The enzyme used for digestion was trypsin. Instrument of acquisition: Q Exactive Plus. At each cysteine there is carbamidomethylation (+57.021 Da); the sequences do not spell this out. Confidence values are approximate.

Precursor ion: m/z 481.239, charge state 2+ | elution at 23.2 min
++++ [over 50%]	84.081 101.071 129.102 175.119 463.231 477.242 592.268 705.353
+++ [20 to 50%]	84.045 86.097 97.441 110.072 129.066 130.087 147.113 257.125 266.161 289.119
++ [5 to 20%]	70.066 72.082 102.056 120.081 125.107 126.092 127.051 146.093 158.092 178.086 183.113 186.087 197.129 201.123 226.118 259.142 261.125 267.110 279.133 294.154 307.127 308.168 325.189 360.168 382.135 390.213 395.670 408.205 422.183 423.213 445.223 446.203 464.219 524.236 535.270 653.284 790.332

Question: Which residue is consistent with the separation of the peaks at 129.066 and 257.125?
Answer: It works out to 128.059, which fits glutamine (Q) (residue mass 128.059).

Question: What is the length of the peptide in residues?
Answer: The peptide has 9 residues.

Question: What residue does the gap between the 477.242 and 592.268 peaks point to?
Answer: The gap equals 115.026 and corresponds to aspartate (D), which has a residue mass of 115.027.

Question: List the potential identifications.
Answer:
- AGQLDSSQR, probability 99%

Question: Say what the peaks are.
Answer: [(84.045, "immonium Q-NH3"), (86.097, "immonium L/I"), (101.071, "a2"), (129.066, "b2"), (158.092, "y1-NH3"), (175.119, "y1"), (186.087, "int(GQ)"), (257.125, "b3"), (390.213, "y3"), (408.205, "y7-H2O^2"), (477.242, "y4"), (592.268, "y5"), (705.353, "y6")]